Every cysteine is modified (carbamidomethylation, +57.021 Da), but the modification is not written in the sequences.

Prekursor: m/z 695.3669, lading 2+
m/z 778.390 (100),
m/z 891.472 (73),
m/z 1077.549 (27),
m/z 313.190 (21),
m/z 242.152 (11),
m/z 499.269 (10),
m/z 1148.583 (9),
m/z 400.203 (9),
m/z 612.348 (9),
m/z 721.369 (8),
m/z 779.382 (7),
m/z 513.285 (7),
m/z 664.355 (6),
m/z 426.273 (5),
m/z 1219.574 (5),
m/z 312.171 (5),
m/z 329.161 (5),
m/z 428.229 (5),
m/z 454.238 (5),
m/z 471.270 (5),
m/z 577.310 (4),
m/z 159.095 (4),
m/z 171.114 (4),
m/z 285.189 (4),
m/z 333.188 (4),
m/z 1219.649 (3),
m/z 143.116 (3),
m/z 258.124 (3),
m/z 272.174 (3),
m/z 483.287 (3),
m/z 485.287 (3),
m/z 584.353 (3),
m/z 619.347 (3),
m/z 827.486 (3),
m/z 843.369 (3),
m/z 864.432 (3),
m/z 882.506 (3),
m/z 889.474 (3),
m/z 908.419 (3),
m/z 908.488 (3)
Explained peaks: 333.188 -> y3 | 577.310 -> y5 | 664.355 -> y6 | 721.369 -> y7 | 778.390 -> y8 | 891.472 -> y9 | 1077.549 -> y10 | 1148.583 -> y11 | 1219.649 -> y12 | 171.114 -> b2 | 242.152 -> b3 | 313.190 -> b4 | 499.269 -> b5 | 612.348 -> b6 | 908.488 -> b10-H2O | 143.116 -> a2 | 471.270 -> a5 | 584.353 -> a6 | 258.124 -> internal AW | 329.161 -> internal AAW | 428.229 -> internal VAAW
First choice: AVAAWLGGSIMASR, almost certain
Error: -3.0 ppm
Share of listed intensity explained: 80%
Backbone bonds with an ion: 9 of 13

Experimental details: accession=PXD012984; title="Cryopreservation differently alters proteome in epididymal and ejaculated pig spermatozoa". The analysed material came from Sus scrofa domesticus. The sample: material: spermatozoa. Enzyme: trypsin. The measurements were made on TripleTOF 5600.